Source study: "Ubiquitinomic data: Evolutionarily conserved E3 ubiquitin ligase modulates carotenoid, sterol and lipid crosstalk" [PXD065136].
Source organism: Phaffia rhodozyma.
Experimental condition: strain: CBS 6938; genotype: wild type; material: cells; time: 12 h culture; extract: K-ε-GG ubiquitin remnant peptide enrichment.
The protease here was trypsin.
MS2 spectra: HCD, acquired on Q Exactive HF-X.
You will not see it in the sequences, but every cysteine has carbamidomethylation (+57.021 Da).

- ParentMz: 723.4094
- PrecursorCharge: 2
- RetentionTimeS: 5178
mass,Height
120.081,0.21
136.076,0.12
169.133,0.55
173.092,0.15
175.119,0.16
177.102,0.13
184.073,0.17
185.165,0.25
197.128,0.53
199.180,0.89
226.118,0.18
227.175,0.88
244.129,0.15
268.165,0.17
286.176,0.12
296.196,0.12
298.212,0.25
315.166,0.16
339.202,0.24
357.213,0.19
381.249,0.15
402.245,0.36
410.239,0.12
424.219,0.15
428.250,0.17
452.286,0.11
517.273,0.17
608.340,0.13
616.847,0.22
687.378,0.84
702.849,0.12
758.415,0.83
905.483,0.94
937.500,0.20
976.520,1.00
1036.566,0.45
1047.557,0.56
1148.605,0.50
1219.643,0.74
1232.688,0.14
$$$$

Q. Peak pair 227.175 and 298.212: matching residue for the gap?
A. The match is alanine (A): gap 71.037, residue mass 71.037.

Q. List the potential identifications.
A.
  ILATAAFAGLDLNR - 99%

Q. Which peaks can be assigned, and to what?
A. y1 at 175.119, y3 at 402.245, y4 at 517.273, y6 at 687.378, y7 at 758.415, y8 at 905.483, y9 at 976.520, y10 at 1047.557, y11 at 1148.605, y12 at 1219.643, b2 at 227.175, b3 at 298.212, b4-H2O at 381.249, b5-H2O at 452.286, a2 at 199.180, internal AT at 173.092, internal ATA-H2O at 226.118, internal ATA at 244.129, internal LAT-H2O at 268.165, internal LAT at 286.176, internal ATAA at 315.166, internal LATA at 357.213, imm F at 120.081

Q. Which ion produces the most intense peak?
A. m/z 976.520, ion y9, the last 9 residues (AFAGLDLNR), charge 1+.